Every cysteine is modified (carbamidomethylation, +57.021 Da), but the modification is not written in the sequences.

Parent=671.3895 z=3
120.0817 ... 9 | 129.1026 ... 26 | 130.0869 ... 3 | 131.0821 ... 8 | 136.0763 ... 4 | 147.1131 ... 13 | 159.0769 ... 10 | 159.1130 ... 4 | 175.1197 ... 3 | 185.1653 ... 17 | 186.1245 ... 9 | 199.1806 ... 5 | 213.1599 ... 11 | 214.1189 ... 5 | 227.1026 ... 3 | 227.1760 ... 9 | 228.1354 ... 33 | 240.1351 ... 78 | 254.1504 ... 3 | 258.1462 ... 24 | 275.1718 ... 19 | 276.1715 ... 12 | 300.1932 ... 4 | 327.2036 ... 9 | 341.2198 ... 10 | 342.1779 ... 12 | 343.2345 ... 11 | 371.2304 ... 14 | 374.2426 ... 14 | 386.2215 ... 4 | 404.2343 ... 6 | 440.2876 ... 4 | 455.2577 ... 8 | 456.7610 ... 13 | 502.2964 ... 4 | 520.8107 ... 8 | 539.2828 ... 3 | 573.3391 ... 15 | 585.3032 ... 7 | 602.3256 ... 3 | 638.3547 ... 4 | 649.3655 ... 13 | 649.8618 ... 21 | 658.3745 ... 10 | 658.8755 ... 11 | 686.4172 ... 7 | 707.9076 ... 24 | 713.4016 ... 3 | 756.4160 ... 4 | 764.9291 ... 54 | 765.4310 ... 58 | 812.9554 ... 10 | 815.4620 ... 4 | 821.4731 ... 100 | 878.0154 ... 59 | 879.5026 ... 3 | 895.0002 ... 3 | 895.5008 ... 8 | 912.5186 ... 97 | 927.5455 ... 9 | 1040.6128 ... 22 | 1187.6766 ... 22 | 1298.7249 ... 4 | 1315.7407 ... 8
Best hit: ASVILNVQFKPEIAQVGAK (99%)
Intensity explained: 94%; Cleavages seen: 16 of 18; Protein match: Transmembrane protein 25 (TMEM25, Q86YD3); Neutral mass: 2011.147 Da; Residues whose order the peaks leave open: A1-S2, G17-A18
Labelled peaks: 821.4731 (y15++), 912.5186 (y9), 240.1351 (b3-H2O), 878.0154 (y16++), 765.4310 (y14++ isotope), 764.9291 (y14++), 228.1354 (internal-LN), 129.1026 (y1-H2O), 258.1462 (b3), 707.9076 (y13++), 1187.6766 (y11), 1040.6128 (y10), 649.8618 (y12-NH3++), 275.1718 (y3), 185.1653 (internal-VI-CO), 573.3391 (y6), 371.2304 (b4), 374.2426 (y4), 456.7610 (y9++), 147.1131 (y1), 649.3655 (y12-H2O++), 276.1715 (internal-FK), 342.1779 (internal-NVQ), 213.1599 (internal-VI), 658.8755 (y12++ isotope), 343.2345 (a4), 159.0769 (b2), 812.9554 (y15-NH3++), 658.3745 (y12++), 341.2198 (internal-ILN), 186.1245 (internal-NV-CO), 927.5455 (y17++), 120.0817 (F immonium), 327.2036 (internal-LNV), 227.1760 (internal-IL), 131.0821 (a2), 520.8107 (y10++), 1315.7407 (y12), 686.4172 (y7), 199.1806 (internal-IL-CO), 214.1189 (internal-NV), 756.4160 (y14-NH3++), 300.1932 (internal-SVI), 1298.7249 (y12-NH3), 502.2964 (y5), 440.2876 (internal-VILN), 638.3547 (internal-PEIAQV), 815.4620 (y8), 130.0869 (y1-NH3), 227.1026 (internal-PE), 539.2828 (internal-PEIAQ)

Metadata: organism=Homo sapiens. Ion dissociation was performed by HCD.